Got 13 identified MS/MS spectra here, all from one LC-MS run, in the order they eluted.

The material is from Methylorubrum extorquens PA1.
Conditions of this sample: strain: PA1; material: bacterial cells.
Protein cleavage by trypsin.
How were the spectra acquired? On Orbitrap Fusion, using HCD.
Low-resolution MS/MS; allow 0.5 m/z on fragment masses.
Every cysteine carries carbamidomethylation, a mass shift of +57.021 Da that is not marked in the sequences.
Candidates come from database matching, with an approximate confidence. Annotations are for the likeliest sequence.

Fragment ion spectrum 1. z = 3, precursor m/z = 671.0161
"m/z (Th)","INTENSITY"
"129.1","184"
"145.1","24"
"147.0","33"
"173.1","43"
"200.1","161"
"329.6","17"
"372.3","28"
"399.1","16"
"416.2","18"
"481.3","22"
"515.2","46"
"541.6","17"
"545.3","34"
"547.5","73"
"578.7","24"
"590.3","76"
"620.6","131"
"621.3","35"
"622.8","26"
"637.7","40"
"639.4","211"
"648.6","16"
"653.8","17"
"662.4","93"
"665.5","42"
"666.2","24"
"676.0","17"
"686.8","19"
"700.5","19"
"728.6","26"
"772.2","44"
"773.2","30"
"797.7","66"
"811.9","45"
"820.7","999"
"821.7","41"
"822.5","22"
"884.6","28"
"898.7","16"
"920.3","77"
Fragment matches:
y11 2+: 620.6
y13 2+ +SE: 728.6
y15 2+ +PS: 820.7
y15 3+: 547.5
y16 2+ +K: 884.6
y17 2+ +A: 920.3
b2 +TA: 173.1
b4 +AK: 372.3
Rank 1: TAAKPSSEPSSQNLARPNR [strong]
Calculated monoisotopic mass: 2010.0243 Da
Bond coverage: 5 of 18
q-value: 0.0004
Order not shown by the fragments: T1-A2, P5-S6, S7-E8, P9-R19

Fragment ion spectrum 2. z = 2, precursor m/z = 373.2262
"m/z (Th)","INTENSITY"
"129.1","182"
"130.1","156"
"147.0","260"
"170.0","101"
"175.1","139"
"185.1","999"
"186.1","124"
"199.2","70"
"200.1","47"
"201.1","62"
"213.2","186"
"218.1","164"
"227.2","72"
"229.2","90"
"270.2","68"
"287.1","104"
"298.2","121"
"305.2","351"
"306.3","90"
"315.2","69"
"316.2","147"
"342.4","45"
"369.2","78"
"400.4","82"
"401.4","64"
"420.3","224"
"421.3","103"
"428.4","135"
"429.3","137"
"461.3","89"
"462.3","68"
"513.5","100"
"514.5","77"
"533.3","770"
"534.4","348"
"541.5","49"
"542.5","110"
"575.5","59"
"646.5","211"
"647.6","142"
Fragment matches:
y1 +K: 147.0
y2 +A: 218.1
y3 +S: 305.2
y4 +D: 420.3
y5 +L: 533.3
y6 +L: 646.5
b2 +VL: 213.2
y1-H2O: 129.1
y2-NH3: 201.1
a2: 185.1
y5 M+1: 534.4
Rank 1: VLLDSAK [very strong]
Calculated monoisotopic mass: 744.4382 Da
Bond coverage: 6 of 6
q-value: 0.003
Order not shown by the fragments: none

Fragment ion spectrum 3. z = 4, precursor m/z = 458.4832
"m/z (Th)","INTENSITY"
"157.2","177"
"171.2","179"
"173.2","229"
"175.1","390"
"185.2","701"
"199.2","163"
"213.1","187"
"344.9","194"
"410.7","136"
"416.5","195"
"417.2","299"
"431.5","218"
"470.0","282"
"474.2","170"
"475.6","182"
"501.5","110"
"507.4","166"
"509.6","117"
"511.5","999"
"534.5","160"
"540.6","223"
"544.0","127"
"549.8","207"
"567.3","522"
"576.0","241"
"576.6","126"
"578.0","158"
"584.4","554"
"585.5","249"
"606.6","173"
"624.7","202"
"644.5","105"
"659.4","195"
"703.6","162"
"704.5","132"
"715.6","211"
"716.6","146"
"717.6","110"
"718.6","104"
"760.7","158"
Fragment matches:
y1 +R: 175.1
y3 +LE: 417.2
y7 2+: 475.6
y8 2+ +A: 511.5
y9 2+ +E: 576.0
y10 2+ +P: 624.7
y13 3+ +REN: 549.8
b2 +AI: 185.2
b3 2+ +R: 171.2
b5 +EN: 584.4
a2 or y1-H2O: 157.2
b5 M+1: 585.5
Rank 1: AIRENPEAFDRDLER [very strong]
Calculated monoisotopic mass: 1829.9020 Da
Bond coverage: 8 of 14
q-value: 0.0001
Order not shown by the fragments: A1-I2, E4-N5, F9-D12, L13-E14

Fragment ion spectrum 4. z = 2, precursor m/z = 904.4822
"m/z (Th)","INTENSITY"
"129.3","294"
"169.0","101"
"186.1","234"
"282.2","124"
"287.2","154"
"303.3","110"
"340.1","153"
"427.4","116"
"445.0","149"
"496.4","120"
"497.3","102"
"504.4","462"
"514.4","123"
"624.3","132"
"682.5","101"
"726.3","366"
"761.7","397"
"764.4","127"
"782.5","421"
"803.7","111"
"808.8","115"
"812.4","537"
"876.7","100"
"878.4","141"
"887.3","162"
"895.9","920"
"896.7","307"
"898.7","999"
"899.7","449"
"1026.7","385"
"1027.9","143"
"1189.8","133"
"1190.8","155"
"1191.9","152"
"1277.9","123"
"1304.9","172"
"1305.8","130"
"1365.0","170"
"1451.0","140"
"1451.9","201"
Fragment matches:
y3 +GVK: 303.3
y5 +SN: 504.4
y9: 898.7
y10 +K: 1026.7
y11 +Y: 1189.8
y13 2+ +SS: 682.5
y14 +S: 1451.0
y14 2+: 726.3
y15 2+ +A: 761.7
y16 2+ +T: 812.4
b2 +GQ: 186.1
b3 +T: 287.2
b5 +AS: 445.0
b8 +SSY: 782.5
b13: 1304.9
y1-H2O: 129.3
b2-NH3: 169.0
b4-H2O: 340.1
b5-H2O: 427.4
b6-H2O: 514.4
b8-H2O: 764.4
prec-H2O 2+: 895.9
y9 M+1: 899.7
y10 M+1: 1027.9
b13 M+1: 1305.8
Rank 1: GQTASSSYKPALLSNGVK [very strong]
Calculated monoisotopic mass: 1806.9476 Da
Bond coverage: 9 of 17
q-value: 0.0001
Order not shown by the fragments: G1-Q2, P10-L13, S14-N15, G16-K18

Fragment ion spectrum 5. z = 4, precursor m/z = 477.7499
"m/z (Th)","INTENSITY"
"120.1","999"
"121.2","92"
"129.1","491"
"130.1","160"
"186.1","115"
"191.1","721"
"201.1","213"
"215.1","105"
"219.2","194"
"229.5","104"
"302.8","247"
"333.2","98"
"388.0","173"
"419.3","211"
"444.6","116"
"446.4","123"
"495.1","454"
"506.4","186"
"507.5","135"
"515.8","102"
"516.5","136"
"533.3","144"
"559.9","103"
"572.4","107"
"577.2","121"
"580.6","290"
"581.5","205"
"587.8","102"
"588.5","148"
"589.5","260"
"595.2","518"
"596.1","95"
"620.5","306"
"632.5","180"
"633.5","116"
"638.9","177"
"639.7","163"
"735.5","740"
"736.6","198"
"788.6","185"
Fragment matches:
y9 2+: 589.5
y10 2+ +V: 638.9
y13 2+ +AEV: 788.6
b3 +FGK: 333.2
b5 +AE: 533.3
b6 +V: 632.5
b9 2+ +VEQ: 495.1
y1-H2O: 129.1
Imm-F: 120.1
Rank 1: FGKAEVVEQAHEWHLK [strong]
Calculated monoisotopic mass: 1906.9690 Da
Bond coverage: 5 of 15
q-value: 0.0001
Order not shown by the fragments: F1-K3, A4-E5, E8-Q9, A10-K16

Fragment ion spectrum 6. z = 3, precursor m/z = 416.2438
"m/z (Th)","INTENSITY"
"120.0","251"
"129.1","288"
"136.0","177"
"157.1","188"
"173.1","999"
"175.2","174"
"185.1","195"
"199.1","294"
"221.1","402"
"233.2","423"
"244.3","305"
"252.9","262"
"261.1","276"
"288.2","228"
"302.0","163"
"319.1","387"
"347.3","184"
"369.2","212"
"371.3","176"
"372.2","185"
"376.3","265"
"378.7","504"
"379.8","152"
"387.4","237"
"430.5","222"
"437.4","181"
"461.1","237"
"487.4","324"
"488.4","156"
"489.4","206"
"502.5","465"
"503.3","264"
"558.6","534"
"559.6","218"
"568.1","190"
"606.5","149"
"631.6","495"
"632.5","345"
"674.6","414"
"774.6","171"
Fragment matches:
y4: 487.4
y4 2+: 244.3
y8 2+: 437.4
y10 3+ +PY: 378.7
b4: 489.4
y1-H2O: 129.1
y5 or y10-H2O 2+: 558.6
Imm-Y: 136.0
Rank 1: LPYDSLAALRK [strong]
Calculated monoisotopic mass: 1245.7081 Da
Bond coverage: 4 of 10
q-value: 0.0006
Order not shown by the fragments: P2-Y3, S5-A7, A8-K11

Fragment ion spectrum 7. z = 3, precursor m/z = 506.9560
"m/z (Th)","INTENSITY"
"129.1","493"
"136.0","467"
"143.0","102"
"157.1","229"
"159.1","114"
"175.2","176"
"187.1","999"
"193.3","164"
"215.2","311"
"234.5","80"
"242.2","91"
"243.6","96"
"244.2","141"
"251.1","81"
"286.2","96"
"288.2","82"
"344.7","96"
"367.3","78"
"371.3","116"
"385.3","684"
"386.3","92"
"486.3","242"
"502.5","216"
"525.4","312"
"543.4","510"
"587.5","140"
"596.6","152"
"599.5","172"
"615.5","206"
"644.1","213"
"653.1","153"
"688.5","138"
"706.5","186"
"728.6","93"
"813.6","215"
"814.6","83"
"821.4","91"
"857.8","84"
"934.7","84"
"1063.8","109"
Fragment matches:
y1 +R: 175.2
y2 +I: 288.2
y3 +P: 385.3
y3 2+: 193.3
y4 +T: 486.3
y5 +G: 543.4
y6 +Y: 706.5
y7 +D: 821.4
y8 +I: 934.7
y9 +E: 1063.8
y10 2+ +K: 596.6
y11 2+ +I: 653.1
b2 +TL: 215.2
b7: 813.6
y3-H2O: 367.3
y5-H2O: 525.4
y10-H2O 2+: 587.5
y11-H2O 2+: 644.1
a2: 187.1
Imm-Y: 136.0
y3 M+1: 386.3
b7 M+1: 814.6
Rank 1: TLIKEIDYGTPIR [very strong]
Calculated monoisotopic mass: 1517.8453 Da
Bond coverage: 11 of 12
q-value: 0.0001
Order not shown by the fragments: T1-L2

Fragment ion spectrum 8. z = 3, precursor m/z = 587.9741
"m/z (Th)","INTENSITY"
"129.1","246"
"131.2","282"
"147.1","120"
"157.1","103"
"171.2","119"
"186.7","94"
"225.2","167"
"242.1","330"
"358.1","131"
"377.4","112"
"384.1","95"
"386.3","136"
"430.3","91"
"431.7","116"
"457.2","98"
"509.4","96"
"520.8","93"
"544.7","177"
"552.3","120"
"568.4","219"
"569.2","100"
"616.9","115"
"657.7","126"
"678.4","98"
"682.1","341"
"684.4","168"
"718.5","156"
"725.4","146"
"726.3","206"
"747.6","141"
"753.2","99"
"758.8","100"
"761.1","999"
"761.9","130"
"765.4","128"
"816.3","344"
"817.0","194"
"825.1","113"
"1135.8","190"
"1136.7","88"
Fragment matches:
y1 +K: 147.1
y3 +MV: 377.4
y6 +IEK: 747.6
y7 2+ +D: 431.7
y10 +SDA: 1135.8
y10 2+: 568.4
y13 2+ +GGL: 682.1
y14 2+ +S: 725.4
y15 2+ +A: 761.1
y16 2+ +Q: 825.1
b2 +IQ: 242.1
b5 +ASG: 457.2
b8 2+ +GLS: 358.1
b15 2+: 758.8
y1-H2O: 129.1
b2-NH3: 225.2
b14-H2O 2+: 684.4
y16-H2O 2+ or y16-NH3 2+: 816.3
y10 M+1: 1136.7
Rank 1: IQASGGLSDADIEKMVK [very strong]
Calculated monoisotopic mass: 1760.8978 Da
Bond coverage: 12 of 16
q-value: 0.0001
Order not shown by the fragments: G6-L7, D9-A10, I12-K14

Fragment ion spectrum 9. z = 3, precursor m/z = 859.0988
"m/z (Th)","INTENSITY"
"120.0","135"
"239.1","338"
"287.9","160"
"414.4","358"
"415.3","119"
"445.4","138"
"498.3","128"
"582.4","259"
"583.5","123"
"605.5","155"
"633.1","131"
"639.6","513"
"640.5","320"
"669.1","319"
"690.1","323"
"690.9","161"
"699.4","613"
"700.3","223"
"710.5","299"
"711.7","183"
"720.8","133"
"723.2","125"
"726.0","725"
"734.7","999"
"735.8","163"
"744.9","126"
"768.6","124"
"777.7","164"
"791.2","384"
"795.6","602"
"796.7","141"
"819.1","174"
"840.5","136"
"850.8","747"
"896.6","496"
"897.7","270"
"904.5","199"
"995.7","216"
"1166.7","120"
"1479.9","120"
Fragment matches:
y4: 414.4
y6 +PA: 582.4
y7 +G: 639.6
y8 +A: 710.5
y10 +GE: 896.6
y11 +V: 995.7
y11 2+: 498.3
b11: 1166.7
b14 2+ +DDA: 734.7
b15 2+ +L: 791.2
b16 2+ +V: 840.5
b13-H2O 2+: 690.1
Imm-F: 120.0
y4 M+1: 415.3
y6 M+1: 583.5
y10 M+1: 897.7
Rank 1: QGLATRGDYFGDDALVGEAGPAPAVK [strong]
Calculated monoisotopic mass: 2574.2714 Da
Bond coverage: 8 of 25
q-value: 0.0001
Order not shown by the fragments: Q1-G11, D12-A14, G17-E18, P21-A22, P23-K26

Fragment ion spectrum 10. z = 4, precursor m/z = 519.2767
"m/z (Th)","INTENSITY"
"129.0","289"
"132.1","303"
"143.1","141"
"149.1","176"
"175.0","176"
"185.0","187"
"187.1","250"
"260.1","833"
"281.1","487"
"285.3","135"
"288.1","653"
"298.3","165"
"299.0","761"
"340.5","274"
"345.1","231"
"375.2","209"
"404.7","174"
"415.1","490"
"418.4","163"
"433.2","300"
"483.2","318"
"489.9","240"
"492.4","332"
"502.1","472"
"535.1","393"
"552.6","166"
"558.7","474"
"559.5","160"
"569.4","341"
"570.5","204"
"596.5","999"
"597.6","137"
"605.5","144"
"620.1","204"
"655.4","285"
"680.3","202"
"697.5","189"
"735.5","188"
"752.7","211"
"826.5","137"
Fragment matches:
y1 +R: 175.0
y3 +AE: 375.2
y5 +GH: 569.4
y5 2+: 285.3
y6 +Q: 697.5
y7 +E: 826.5
y11 2+: 620.1
y12 2+ +A: 655.4
y13 3+ +H: 483.2
y14 2+ +G: 752.7
y14 3+: 502.1
y15 3+ +V: 535.1
y16 3+ +A: 558.7
y17 3+ +L: 596.5
b2 +TW: 288.1
b11-H2O 2+: 559.5
a2: 260.1
y6-NH3 or b13-H2O 2+: 680.3
Rank 1: TWLAVGHAVSLLEQGHAER [very strong]
Calculated monoisotopic mass: 2073.0756 Da
Bond coverage: 12 of 18
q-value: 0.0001
Order not shown by the fragments: T1-W2, V9-L12, G15-H16, A17-E18

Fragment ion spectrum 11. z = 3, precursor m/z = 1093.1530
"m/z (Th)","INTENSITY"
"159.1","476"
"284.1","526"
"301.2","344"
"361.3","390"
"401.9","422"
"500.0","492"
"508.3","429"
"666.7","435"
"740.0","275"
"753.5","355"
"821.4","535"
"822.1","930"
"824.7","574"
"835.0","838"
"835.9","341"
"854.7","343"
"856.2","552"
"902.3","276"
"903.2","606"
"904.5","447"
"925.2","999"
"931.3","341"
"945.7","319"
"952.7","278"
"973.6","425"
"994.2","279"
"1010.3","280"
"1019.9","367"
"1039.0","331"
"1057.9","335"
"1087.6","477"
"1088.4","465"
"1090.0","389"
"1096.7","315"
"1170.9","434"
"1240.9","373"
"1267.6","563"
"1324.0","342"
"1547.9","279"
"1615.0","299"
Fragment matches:
y3 +ADR: 361.3
y4 +F: 508.3
y7 +SGT: 753.5
y9 +GD: 925.2
y24 2+: 1324.0
b2 +WN: 301.2
b17 2+: 1019.9
b13-H2O: 1547.9
prec-H2O 3+: 1087.6
Imm-W: 159.1
Rank 1: WNTVMLAQSDQKYVVCNADEGDSGTFADR [strong]
Calculated monoisotopic mass: 3276.4452 Da
Bond coverage: 7 of 28
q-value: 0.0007
Order not shown by the fragments: W1-N2, T3-M5, L6-N17, A18-E20, G21-D22, S23-T25, A27-R29

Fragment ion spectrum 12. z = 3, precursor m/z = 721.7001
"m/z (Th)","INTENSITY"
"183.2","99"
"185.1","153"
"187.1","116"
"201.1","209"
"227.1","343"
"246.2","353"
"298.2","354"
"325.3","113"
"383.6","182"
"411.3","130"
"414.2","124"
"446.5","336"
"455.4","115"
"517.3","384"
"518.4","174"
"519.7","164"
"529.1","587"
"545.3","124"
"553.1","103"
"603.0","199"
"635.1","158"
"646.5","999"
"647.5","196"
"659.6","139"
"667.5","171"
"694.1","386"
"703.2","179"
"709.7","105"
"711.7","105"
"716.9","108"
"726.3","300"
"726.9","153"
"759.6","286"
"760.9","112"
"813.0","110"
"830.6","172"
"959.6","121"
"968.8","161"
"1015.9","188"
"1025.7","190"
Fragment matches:
y2 +AR: 246.2
y4 +AE: 446.5
y5 +A: 517.3
y6 +E: 646.5
y7 +I: 759.6
y8 +A: 830.6
y10 2+ +PE: 529.1
y14 2+: 726.3
y19 2+: 1025.7
b4: 414.2
b11 2+: 603.0
b12 2+ +E: 667.5
b13 2+ +A: 703.2
b13-H2O 2+: 694.1
a2: 201.1
y9 or b18 2+: 959.6
y5 M+1: 518.4
y6 M+1: 647.5
Rank 1: LDGQWLHVGTPEAIEAAEAR [very strong]
Calculated monoisotopic mass: 2162.0756 Da
Bond coverage: 11 of 19
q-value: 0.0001
Order not shown by the fragments: D2-Q4, W5-L6, H7-T10, A17-E18, A19-R20

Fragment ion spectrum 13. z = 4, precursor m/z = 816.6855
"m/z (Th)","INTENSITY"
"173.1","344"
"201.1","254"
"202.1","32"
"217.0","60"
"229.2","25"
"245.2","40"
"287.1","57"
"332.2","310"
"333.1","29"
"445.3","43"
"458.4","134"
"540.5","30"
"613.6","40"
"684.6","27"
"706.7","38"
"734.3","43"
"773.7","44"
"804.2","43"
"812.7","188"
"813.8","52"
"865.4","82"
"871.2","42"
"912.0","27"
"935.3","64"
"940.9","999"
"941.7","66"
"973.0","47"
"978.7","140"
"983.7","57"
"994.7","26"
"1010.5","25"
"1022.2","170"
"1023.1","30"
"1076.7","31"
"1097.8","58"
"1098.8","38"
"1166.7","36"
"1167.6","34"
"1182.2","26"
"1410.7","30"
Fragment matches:
y4: 458.4
y6 +II: 684.6
y9 +GLE: 983.7
y10 +N: 1097.8
y11 2+ +K: 613.6
y13 2+ +SV: 706.7
y24 3+: 865.4
y26 3+ +PE: 940.9
y27 3+ +I: 978.7
y28 3+ +M: 1022.2
b2 +TV: 201.1
b3 +M: 332.2
b4 +I: 445.3
y2-NH3: 245.2
y22-H2O 2+: 1166.7
a2: 173.1
y10 M+1: 1098.8
Rank 1: TVMIPEENAKDIAEVPDSVKNGLEIIPVSR [strong]
Calculated monoisotopic mass: 3262.7119 Da
Bond coverage: 10 of 29
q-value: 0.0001
Order not shown by the fragments: T1-V2, P5-E6, E7-D17, S18-V19, G22-E24, P27-R30